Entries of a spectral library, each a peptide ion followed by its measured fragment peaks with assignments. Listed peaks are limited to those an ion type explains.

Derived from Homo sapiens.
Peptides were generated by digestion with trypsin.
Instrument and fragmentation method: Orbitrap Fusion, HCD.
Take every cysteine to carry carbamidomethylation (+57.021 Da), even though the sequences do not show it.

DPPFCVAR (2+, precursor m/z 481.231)
175.1189 36 y1
185.0920 364 a2
213.0869 162 b2
217.1332 43 int. PF-CO
245.1284 19 int. PF
246.1558 20 y2
292.1290 20 b3-H2O
310.1395 27 b3
345.2240 28 y3
375.1915 101 y6++
405.1584 41 int. PFC
423.7177 114 y7++
488.2279 13 y4-NH3
504.2258 15 int. PFCV
505.2548 141 y4
575.2663 11 int. PFCVA
652.3229 219 y5
732.3490 35 y6-NH3
749.3752 999 y6
Confidence: high